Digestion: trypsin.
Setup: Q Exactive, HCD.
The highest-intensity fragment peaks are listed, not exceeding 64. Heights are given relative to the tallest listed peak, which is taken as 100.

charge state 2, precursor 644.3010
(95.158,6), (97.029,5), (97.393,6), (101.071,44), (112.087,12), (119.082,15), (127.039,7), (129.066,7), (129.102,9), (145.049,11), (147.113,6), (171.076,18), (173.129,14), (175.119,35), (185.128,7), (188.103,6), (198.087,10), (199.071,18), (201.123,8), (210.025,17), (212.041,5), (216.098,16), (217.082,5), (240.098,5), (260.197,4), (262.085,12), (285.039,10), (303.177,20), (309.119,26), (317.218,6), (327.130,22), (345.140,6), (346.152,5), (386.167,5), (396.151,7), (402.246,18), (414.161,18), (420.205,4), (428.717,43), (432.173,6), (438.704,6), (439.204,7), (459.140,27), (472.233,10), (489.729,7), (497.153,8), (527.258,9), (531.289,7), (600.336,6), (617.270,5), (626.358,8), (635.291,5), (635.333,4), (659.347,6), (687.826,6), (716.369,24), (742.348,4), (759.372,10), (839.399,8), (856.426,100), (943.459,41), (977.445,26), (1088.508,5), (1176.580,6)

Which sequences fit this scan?
ESQSPNNEVQR
Conf.: 99%

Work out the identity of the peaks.
immonium Q (101.071) | immonium R-17 (112.087) | y1 (175.119) | int. SQ-28 (188.103) | int. SQ-18 (198.087) | b2-18 (199.071) | int. SQ (216.098) | b2 (217.082) | y2 (303.177) | b3-18 (327.130) | b3 (345.140) | y3 (402.246) | b4-18 (414.161) | y7-17^2 (420.205) | y7^2 (428.717) | b4 (432.173) | y8^2 (472.233) | y9-18^2 (527.258) | y4 (531.289) | precursor-18^2 (635.291) | y6-17 (742.348) | y6 (759.372) | y7-17 (839.399) | y7 (856.426) | y8 (943.459)

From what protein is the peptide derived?
Importin N-terminal domain-containing protein (PLOB_00043847, A0ABN8PHW5), residues 48 to 58.

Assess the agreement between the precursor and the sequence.
The calculated value is m/z 644.2998, and the resulting error is +1.8 ppm.

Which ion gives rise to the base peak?
m/z 856.426 is labelled y7, which refers to the last 7 residues (PNNEVQR), charge 1+.